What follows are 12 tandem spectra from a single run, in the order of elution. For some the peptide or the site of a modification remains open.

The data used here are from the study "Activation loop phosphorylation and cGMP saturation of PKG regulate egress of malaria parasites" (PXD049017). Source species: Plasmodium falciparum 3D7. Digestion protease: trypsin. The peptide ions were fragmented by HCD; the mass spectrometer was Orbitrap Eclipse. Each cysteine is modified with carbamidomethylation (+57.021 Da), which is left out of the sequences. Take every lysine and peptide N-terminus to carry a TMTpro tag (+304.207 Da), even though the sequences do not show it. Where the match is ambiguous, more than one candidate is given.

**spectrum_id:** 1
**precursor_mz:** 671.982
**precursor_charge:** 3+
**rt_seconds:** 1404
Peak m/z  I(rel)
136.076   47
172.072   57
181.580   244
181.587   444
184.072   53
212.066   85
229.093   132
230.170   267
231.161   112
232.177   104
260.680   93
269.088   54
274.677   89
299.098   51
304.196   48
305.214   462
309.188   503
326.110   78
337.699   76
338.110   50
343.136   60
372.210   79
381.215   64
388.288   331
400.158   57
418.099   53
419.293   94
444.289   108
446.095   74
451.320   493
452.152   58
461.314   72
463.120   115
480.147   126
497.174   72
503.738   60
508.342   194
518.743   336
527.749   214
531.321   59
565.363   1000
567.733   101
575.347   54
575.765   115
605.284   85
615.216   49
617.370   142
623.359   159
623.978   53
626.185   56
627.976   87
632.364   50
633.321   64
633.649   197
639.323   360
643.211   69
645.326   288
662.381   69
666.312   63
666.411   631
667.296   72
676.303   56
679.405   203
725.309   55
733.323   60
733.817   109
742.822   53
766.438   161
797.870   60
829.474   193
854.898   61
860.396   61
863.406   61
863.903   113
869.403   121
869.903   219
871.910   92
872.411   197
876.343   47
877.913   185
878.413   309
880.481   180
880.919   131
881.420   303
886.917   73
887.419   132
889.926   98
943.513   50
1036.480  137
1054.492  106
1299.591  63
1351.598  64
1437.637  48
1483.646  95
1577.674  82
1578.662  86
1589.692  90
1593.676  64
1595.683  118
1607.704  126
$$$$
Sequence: RSS(ph)GSCDNSNNK (confidence 98%)
Molecular formula: C63[13C]14H131N22[15N]4O32PS
Assignments:
m/z 451.320: y1
m/z 565.363: y2
m/z 679.405: y3
m/z 766.438: y4
m/z 880.481: y5
m/z 1299.591: y9
m/z 461.314: b1
m/z 231.161: b1^2+
m/z 274.677: b2^2+
m/z 567.733: b7^2+
m/z 662.381: y3-NH3
m/z 531.321: b2-NH3
m/z 617.370: b3-H3PO4
m/z 309.188: b3-H3PO4^2+
m/z 337.699: b4-H3PO4^2+
m/z 381.215: b5-H3PO4^2+
m/z 1036.480: b7-H3PO4
m/z 518.743: b7-H3PO4^2+
m/z 575.765: b8-H3PO4^2+
m/z 1351.598: b10-H3PO4
m/z 676.303: b10-H3PO4^2+
m/z 733.323: b11-H3PO4^2+
m/z 639.323: parent-H3PO4^3+
m/z 666.312: parent-NH3^3+
m/z 305.214: intact tag

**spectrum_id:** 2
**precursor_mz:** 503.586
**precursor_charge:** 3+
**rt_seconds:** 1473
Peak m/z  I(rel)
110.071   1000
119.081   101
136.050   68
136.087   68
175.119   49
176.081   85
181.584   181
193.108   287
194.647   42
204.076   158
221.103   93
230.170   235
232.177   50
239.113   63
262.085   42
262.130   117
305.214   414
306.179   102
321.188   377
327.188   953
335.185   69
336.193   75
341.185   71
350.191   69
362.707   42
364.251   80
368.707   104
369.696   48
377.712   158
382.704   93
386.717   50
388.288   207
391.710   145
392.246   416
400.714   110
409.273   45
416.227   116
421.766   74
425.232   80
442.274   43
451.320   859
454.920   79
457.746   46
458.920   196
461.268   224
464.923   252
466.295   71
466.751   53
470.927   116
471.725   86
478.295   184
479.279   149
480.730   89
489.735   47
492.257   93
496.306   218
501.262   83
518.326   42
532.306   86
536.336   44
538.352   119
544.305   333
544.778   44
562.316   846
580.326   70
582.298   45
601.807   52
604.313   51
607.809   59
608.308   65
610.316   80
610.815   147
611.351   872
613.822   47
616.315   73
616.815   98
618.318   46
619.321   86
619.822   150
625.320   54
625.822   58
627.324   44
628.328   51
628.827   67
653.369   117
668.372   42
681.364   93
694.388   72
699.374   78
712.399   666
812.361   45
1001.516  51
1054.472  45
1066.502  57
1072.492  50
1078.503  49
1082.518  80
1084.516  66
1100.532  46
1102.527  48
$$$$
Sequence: SST(ph)HTCK (confidence 95%)
Molecular formula: C47[13C]14H104N13[15N]4O22PS
Assignments:
m/z 451.320: y1
m/z 611.351: y2
m/z 306.179: y2^2+
m/z 712.399: y3
m/z 425.232: y4^2+
m/z 392.246: b1
m/z 479.279: b2
m/z 694.388: y3-H2O
m/z 416.227: y4-H2O^2+
m/z 466.751: y5-H3PO4^2+
m/z 461.268: b2-H2O
m/z 562.316: b3-H3PO4
m/z 699.374: b4-H3PO4
m/z 350.191: b4-H3PO4^2+
m/z 400.714: b5-H3PO4^2+
m/z 480.730: b6-H3PO4^2+
m/z 364.251: a1
m/z 470.927: parent-H3PO4^3+
m/z 221.103: int HT-H2O
m/z 239.113: int HT
m/z 262.085: int TC
m/z 110.071: imm. H
m/z 305.214: intact tag

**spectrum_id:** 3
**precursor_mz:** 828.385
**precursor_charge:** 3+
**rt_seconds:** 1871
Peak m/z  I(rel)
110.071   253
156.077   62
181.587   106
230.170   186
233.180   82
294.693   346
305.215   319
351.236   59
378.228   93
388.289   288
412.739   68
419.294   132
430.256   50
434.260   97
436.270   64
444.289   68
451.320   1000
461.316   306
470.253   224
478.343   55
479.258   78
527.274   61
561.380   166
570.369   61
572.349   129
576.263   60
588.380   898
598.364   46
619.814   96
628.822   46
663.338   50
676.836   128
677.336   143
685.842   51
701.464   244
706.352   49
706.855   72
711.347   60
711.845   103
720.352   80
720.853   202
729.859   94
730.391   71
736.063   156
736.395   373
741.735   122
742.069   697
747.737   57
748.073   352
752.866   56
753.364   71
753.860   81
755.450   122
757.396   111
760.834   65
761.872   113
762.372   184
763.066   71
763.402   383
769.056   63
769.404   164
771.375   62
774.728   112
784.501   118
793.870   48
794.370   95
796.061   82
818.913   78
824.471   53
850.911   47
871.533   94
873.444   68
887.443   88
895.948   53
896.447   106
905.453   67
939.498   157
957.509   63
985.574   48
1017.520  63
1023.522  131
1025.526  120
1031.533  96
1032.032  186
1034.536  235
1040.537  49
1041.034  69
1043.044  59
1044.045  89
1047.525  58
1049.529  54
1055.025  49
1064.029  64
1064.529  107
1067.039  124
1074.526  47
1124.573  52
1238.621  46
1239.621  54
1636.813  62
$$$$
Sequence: RQPS(ph)SDNANNS(ph)M(ox)IHK (confidence 90%) or RQPSS(ph)DNANNS(ph)M(ox)IHK (confidence 10%)
Molecular formula: C83[13C]14H163N27[15N]4O38P2S
Assignments (best match):
m/z 451.320: y1
m/z 588.380: y2
m/z 294.693: y2^2+
m/z 701.464: y3
m/z 351.236: y3^2+
m/z 461.316: b1
m/z 570.369: y2-H2O
m/z 784.501: y4-CH4SO
m/z 572.349: b2-NH3
m/z 755.450: b4-H3PO4
m/z 378.228: b4-H3PO4^2+
m/z 957.509: b6-H3PO4
m/z 479.258: b6-H3PO4^2+
m/z 576.263: b7-H2O^2+
m/z 628.822: b9-H3PO4^2+
m/z 685.842: b10-H3PO4^2+
m/z 561.380: a2
m/z 110.071: imm. H
m/z 305.215: intact tag

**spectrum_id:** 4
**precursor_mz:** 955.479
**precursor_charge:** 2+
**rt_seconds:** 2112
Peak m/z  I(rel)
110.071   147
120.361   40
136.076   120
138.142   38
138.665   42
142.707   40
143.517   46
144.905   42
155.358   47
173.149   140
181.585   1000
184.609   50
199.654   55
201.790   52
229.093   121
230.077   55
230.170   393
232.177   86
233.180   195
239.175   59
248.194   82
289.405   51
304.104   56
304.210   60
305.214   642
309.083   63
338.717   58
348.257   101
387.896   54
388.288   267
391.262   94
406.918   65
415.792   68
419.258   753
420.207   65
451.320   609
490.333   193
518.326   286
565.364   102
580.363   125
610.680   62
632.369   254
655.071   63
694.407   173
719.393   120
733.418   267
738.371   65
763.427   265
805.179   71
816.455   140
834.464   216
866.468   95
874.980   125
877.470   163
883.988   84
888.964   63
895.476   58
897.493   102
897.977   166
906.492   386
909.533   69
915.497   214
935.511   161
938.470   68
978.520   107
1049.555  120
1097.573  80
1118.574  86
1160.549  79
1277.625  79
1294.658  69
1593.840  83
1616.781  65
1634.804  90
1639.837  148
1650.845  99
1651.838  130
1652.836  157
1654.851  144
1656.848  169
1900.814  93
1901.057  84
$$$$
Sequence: NVNTTTNS(ph)NEK (confidence 99%)
Molecular formula: C63[13C]14H131N18[15N]4O31P
Assignments:
m/z 451.320: y1
m/z 580.363: y2
m/z 694.407: y3
m/z 419.258: b1
m/z 518.326: b2
m/z 632.369: b3
m/z 733.418: b4
m/z 834.464: b5
m/z 935.511: b6
m/z 1049.555: b7
m/z 763.427: y4-H3PO4
m/z 877.470: y5-H3PO4
m/z 978.520: y6-H3PO4
m/z 1294.658: y9-H3PO4
m/z 816.455: b5-H2O
m/z 1118.574: b8-H3PO4
m/z 391.262: a1
m/z 490.333: a2
m/z 906.492: parent-H3PO4^2+
m/z 305.214: intact tag

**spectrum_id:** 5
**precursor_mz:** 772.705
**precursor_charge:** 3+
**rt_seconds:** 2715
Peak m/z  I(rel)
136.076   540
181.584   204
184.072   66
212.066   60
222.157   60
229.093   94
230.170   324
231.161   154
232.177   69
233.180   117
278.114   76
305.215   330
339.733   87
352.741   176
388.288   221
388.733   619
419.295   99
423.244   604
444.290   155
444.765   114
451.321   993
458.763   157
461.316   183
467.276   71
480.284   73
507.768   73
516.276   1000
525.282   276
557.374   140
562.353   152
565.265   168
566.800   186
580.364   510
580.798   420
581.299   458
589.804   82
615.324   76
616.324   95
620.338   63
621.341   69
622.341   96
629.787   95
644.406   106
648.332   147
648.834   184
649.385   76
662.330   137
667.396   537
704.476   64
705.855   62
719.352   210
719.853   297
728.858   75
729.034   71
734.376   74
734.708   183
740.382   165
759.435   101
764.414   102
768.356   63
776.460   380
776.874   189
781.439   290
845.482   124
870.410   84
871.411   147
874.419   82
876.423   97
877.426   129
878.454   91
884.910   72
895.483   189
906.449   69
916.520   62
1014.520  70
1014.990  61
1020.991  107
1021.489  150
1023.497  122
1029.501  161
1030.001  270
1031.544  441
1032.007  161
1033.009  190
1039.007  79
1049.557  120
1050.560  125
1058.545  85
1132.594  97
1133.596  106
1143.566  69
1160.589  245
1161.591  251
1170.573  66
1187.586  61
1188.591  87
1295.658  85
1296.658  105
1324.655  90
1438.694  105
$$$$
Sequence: RISDS(ph)ADEYNNSEK (confidence 99%)
Molecular formula: C81[13C]14H153N22[15N]4O38P
Assignments:
m/z 451.321: y1
m/z 580.364: y2
m/z 667.396: y3
m/z 781.439: y4
m/z 895.483: y5
m/z 1058.545: y6
m/z 1187.586: y7
m/z 461.316: b1
m/z 231.161: b1^2+
m/z 776.460: b4
m/z 388.733: b4^2+
m/z 565.265: b7^2+
m/z 629.787: b8^2+
m/z 562.353: y2-H2O
m/z 649.385: y3-H2O
m/z 764.414: y4-NH3
m/z 878.454: y5-NH3
m/z 1170.573: y7-NH3
m/z 557.374: b2-NH3
m/z 644.406: b3-NH3
m/z 759.435: b4-NH3
m/z 845.482: b5-H3PO4
m/z 423.244: b5-H3PO4^2+
m/z 916.520: b6-H3PO4
m/z 458.763: b6-H3PO4^2+
m/z 1031.544: b7-H3PO4
m/z 516.276: b7-H3PO4^2+
m/z 1160.589: b8-H3PO4
m/z 580.798: b8-H3PO4^2+
m/z 662.330: b9-H3PO4^2+
m/z 719.352: b10-H3PO4^2+
m/z 229.093: int NN
m/z 278.114: int YN
m/z 136.076: imm. Y
m/z 305.215: intact tag
m/z 581.299: b8-H3PO4^2+ M+1
m/z 719.853: b10-H3PO4^2+ M+1
m/z 1161.591: b8-H3PO4 M+1
m/z 1188.591: y7 M+1

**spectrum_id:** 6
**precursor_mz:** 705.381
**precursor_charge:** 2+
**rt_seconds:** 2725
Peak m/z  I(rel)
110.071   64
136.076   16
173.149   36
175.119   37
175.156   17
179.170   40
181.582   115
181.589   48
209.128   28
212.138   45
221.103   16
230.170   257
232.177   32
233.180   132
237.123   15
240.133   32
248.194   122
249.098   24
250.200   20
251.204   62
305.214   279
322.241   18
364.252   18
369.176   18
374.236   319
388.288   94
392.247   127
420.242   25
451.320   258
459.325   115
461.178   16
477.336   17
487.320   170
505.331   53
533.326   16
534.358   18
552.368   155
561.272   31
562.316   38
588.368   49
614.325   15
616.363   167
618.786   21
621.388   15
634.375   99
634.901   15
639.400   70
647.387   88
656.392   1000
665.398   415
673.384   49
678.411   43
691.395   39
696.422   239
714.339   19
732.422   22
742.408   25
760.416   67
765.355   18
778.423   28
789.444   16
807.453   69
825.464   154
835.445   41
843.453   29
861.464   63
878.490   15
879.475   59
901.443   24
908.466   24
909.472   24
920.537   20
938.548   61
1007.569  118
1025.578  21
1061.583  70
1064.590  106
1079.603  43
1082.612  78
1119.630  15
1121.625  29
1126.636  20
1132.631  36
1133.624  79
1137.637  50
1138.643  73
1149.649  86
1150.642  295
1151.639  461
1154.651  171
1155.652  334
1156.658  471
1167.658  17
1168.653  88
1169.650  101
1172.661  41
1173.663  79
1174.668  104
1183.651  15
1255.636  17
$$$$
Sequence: S(ph)IEGSTK (confidence 99%)
Molecular formula: C45[13C]14H103N10[15N]4O22P
Assignments:
m/z 451.320: y1
m/z 552.368: y2
m/z 639.400: y3
m/z 696.422: y4
m/z 825.464: y5
m/z 938.548: y6
m/z 714.339: b3
m/z 534.358: y2-H2O
m/z 621.388: y3-H2O
m/z 678.411: y4-H2O
m/z 807.453: y5-H2O
m/z 920.537: y6-H2O
m/z 487.320: b2-H3PO4
m/z 616.363: b3-H3PO4
m/z 673.384: b4-H3PO4
m/z 760.416: b5-H3PO4
m/z 861.464: b6-H3PO4
m/z 656.392: parent-H3PO4^2+
m/z 305.214: intact tag

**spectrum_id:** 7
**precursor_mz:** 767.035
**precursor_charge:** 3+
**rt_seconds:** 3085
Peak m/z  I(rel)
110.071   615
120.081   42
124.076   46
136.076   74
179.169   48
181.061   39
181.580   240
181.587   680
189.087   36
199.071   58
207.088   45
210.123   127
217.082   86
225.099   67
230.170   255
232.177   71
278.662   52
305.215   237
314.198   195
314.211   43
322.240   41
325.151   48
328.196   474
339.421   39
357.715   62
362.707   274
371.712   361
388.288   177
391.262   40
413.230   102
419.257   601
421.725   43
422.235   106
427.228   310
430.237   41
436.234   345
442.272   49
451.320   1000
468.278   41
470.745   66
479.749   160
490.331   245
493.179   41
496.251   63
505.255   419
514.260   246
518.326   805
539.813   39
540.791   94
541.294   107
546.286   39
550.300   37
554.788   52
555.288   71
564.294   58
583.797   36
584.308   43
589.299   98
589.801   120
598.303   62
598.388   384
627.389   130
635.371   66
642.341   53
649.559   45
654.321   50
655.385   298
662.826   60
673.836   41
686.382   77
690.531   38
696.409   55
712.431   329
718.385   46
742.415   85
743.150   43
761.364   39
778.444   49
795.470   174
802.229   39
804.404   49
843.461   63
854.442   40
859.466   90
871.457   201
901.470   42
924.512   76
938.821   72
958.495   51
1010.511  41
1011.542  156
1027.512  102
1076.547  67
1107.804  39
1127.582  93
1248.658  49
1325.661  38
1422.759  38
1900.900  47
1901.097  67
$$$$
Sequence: NVHSESS(ph)VSEM(ox)NFK (confidence 90%)
Molecular formula: C82[13C]14H154N21[15N]4O35PS
Assignments:
m/z 451.320: y1
m/z 598.388: y2
m/z 712.431: y3
m/z 859.466: y4
m/z 430.237: y4^2+
m/z 419.257: b1
m/z 518.326: b2
m/z 655.385: b3
m/z 328.196: b3^2+
m/z 742.415: b4
m/z 371.712: b4^2+
m/z 871.457: b5
m/z 436.234: b5^2+
m/z 958.495: b6
m/z 479.749: b6^2+
m/z 795.470: y4-CH4SO
m/z 421.725: y4-NH3^2+
m/z 924.512: y5-CH4SO
m/z 1011.542: y6-CH4SO
m/z 362.707: b4-H2O^2+
m/z 427.228: b5-H2O^2+
m/z 470.745: b6-H2O^2+
m/z 1027.512: b7-H3PO4
m/z 514.260: b7-H3PO4^2+
m/z 391.262: a1
m/z 490.331: a2
m/z 627.389: a3
m/z 843.461: a5
m/z 761.364: parent-NH3^3+
m/z 189.087: int SE-CO
m/z 199.071: int SE-H2O
m/z 207.088: int HS-H2O
m/z 217.082: int SE
m/z 225.099: int HS
m/z 110.071: imm. H
m/z 120.081: imm. F
m/z 305.215: intact tag

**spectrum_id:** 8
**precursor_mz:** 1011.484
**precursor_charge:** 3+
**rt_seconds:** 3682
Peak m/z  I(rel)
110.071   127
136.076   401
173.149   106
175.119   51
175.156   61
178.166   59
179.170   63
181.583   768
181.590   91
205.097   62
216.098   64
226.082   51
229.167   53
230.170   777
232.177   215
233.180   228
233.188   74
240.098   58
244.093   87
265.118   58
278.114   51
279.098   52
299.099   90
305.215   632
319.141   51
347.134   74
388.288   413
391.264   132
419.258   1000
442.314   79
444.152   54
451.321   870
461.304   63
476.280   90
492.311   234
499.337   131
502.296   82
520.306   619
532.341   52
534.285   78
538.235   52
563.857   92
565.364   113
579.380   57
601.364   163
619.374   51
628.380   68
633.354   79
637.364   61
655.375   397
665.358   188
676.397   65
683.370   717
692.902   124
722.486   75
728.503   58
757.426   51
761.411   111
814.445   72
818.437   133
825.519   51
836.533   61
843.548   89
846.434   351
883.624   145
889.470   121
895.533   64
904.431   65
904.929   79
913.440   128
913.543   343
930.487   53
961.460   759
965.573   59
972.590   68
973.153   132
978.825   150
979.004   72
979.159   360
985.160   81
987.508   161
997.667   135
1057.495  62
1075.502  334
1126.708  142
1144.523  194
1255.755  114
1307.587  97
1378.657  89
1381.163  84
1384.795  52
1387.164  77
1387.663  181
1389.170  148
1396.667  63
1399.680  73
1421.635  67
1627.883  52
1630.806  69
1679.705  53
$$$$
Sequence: NTYYDNS(ph)YNEEEENKK (confidence 99%)
Molecular formula: C110[13C]21H198N25[15N]6O48P
Assignments:
m/z 451.321: y1
m/z 883.624: y2
m/z 442.314: y2^2+
m/z 997.667: y3
m/z 499.337: y3^2+
m/z 1126.708: y4
m/z 563.857: y4^2+
m/z 1255.755: y5
m/z 628.380: y5^2+
m/z 1384.795: y6
m/z 692.902: y6^2+
m/z 757.426: y7^2+
m/z 1627.883: y8
m/z 814.445: y8^2+
m/z 1307.587: y15^2+
m/z 419.258: b1
m/z 520.306: b2
m/z 683.370: b3
m/z 846.434: b4
m/z 961.460: b5
m/z 1075.502: b6
m/z 619.374: y5-H2O^2+
m/z 930.487: y10-H3PO4^2+
m/z 987.508: y11-H3PO4^2+
m/z 502.296: b2-H2O
m/z 665.358: b3-H2O
m/z 1057.495: b6-H2O
m/z 1144.523: b7-H3PO4
m/z 1421.635: b9-H3PO4
m/z 1679.705: b11-H3PO4
m/z 391.264: a1
m/z 492.311: a2
m/z 655.375: a3
m/z 818.437: a4
m/z 978.825: parent-H3PO4^3+
m/z 216.098: int NE-CO
m/z 226.082: int NE-H2O
m/z 244.093: int NE
m/z 265.118: int TY
m/z 278.114: int YN
m/z 279.098: int YD
m/z 676.397: int ENK
m/z 136.076: imm. Y
m/z 305.215: intact tag
m/z 979.159: parent-H3PO4^3+ M+1

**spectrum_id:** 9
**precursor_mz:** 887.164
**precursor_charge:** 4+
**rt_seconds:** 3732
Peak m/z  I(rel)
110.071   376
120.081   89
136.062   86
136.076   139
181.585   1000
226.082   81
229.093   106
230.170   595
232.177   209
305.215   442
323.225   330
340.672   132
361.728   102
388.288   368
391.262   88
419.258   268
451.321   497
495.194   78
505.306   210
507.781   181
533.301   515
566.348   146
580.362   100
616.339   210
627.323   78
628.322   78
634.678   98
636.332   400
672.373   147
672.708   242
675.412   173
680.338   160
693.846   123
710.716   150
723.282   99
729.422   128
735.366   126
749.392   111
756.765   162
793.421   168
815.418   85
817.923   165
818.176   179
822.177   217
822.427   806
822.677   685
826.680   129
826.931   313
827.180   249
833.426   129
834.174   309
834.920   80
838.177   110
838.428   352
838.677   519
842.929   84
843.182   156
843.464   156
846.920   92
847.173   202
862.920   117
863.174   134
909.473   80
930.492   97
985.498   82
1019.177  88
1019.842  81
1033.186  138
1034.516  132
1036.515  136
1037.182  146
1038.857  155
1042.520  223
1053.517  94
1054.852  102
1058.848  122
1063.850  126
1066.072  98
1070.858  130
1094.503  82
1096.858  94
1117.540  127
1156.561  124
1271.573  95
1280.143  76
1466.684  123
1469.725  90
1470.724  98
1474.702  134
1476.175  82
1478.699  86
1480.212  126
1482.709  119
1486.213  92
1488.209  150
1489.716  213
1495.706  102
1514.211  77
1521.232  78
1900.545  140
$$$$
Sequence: NNM(ox)INS(ph)EDDIKT(ph)DQEYERDK (confidence 99%)
Molecular formula: C123[13C]21H234N32[15N]6O58P2S
Assignments:
m/z 451.321: y1
m/z 566.348: y2
m/z 361.728: y3^2+
m/z 507.781: y5^2+
m/z 636.332: y7^2+
m/z 693.846: y8^2+
m/z 419.258: b1
m/z 533.301: b2
m/z 680.338: b3
m/z 793.421: b4
m/z 627.323: y7-H2O^2+
m/z 1469.725: y9-H3PO4
m/z 735.366: y9-H3PO4^2+
m/z 616.339: b3-CH4SO
m/z 729.422: b4-CH4SO
m/z 843.464: b5-CH4SO
m/z 391.262: a1
m/z 505.306: a2
m/z 136.076: imm. Y
m/z 305.215: intact tag
m/z 1470.724: y9-H3PO4 M+1

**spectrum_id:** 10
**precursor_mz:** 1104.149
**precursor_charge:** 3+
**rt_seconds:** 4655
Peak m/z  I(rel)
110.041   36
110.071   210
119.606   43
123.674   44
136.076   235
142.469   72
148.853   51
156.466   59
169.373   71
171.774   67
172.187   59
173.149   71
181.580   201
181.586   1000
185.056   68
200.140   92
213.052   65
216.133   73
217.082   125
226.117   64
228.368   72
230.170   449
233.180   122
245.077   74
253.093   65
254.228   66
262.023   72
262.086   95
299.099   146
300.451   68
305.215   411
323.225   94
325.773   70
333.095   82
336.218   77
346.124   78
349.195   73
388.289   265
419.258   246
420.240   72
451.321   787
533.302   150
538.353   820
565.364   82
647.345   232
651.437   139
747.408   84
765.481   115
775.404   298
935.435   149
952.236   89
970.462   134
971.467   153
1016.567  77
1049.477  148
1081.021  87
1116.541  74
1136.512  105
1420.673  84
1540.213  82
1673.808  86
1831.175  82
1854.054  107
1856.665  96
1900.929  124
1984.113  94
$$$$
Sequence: NNNQCNSM(ox)NITDEYMS(ph)DNNISK (confidence 55%) or NNNQCNSMNIT(ph)DEYM(ox)SDNNISK (confidence 20%) or NNNQCNSM(ox)NIT(ph)DEYMSDNNISK (confidence 15%) or NNNQCNSM(ox)NITDEY(ph)MSDNNISK (confidence 10%)
Assignments (best match):
m/z 451.321: y1
m/z 538.353: y2
m/z 651.437: y3
m/z 765.481: y4
m/z 419.258: b1
m/z 533.302: b2
m/z 647.345: b3
m/z 775.404: b4
m/z 935.435: b5
m/z 1049.477: b6
m/z 1136.512: b7
m/z 747.408: a4
m/z 346.124: int TDE
m/z 136.076: imm. Y
m/z 305.215: intact tag

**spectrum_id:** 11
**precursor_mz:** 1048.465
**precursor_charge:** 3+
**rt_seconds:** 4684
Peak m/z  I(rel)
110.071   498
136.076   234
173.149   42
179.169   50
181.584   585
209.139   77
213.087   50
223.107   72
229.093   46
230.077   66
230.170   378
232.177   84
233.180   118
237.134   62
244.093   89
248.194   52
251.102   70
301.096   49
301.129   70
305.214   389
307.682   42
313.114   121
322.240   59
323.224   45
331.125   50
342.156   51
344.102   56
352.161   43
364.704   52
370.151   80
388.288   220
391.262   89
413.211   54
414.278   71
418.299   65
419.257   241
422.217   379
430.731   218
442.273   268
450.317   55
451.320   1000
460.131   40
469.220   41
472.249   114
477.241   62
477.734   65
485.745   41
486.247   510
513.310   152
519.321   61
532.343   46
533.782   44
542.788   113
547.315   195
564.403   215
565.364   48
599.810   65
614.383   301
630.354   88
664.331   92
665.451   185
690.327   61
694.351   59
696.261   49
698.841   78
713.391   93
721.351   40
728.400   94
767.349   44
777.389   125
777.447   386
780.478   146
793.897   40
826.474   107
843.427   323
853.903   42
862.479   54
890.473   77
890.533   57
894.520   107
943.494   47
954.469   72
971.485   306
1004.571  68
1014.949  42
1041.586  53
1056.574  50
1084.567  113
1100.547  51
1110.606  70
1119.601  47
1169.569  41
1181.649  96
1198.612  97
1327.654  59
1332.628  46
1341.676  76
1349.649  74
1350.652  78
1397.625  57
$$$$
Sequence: NQM(ox)M(ox)ICNS(ph)YHVDDDNIYYK (confidence 80%) or NQM(ox)M(ox)ICNSY(ph)HVDDDNIYYK (confidence 20%)
Assignments (best match):
m/z 451.320: y1
m/z 614.383: y2
m/z 777.447: y3
m/z 890.533: y4
m/z 1004.571: y5
m/z 1119.601: y6
m/z 1349.649: y8
m/z 419.257: b1
m/z 547.315: b2
m/z 694.351: b3
m/z 954.469: b5
m/z 1332.628: y8-NH3
m/z 630.354: b3-CH4SO
m/z 777.389: b4-CH4SO
m/z 890.473: b5-CH4SO
m/z 391.262: a1
m/z 519.321: a2
m/z 352.161: int HVD
m/z 460.131: int DDDN
m/z 110.071: imm. H
m/z 136.076: imm. Y
m/z 305.214: intact tag
m/z 1350.652: y8 M+1

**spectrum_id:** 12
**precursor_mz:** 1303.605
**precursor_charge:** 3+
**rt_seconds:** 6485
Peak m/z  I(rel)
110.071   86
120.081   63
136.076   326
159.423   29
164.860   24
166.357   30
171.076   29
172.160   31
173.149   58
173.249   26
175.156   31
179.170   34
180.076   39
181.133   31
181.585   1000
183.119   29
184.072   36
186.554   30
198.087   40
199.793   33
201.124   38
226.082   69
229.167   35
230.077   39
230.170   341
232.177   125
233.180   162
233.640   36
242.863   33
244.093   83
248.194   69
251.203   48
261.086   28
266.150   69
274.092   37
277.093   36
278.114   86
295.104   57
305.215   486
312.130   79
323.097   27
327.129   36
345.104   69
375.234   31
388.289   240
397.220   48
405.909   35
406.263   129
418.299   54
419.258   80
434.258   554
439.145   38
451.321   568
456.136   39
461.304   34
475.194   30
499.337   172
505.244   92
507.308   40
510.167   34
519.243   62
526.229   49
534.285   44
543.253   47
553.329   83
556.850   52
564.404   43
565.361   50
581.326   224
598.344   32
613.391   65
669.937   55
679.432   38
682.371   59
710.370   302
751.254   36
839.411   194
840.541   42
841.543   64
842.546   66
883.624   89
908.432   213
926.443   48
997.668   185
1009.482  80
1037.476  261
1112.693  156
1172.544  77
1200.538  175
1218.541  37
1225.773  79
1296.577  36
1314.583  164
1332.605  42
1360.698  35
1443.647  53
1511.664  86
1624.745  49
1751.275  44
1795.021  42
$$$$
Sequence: EFEESEYNQS(ph)IY(ph)NENDDIIDNKK (confidence 40%) or EFEES(ph)EYNQS(ph)IYNENDDIIDNKK (confidence 35%) or EFEES(ph)EYNQSIY(ph)NENDDIIDNKK (confidence 20%)
Assignments (best match):
m/z 451.321: y1
m/z 883.624: y2
m/z 997.668: y3
m/z 499.337: y3^2+
m/z 1112.693: y4
m/z 556.850: y4^2+
m/z 1225.773: y5
m/z 613.391: y5^2+
m/z 669.937: y6^2+
m/z 434.258: b1
m/z 581.326: b2
m/z 710.370: b3
m/z 839.411: b4
m/z 926.443: b5
m/z 1218.541: b7
m/z 1332.605: b8
m/z 908.432: b5-H2O
m/z 1037.476: b6-H2O
m/z 1200.538: b7-H2O
m/z 1314.583: b8-H2O
m/z 406.263: a1
m/z 553.329: a2
m/z 682.371: a3
m/z 226.082: int NE-H2O
m/z 230.077: int ND
m/z 244.093: int NE
m/z 278.114: int YN
m/z 345.104: int NDD
m/z 120.081: imm. F
m/z 136.076: imm. Y
m/z 305.215: intact tag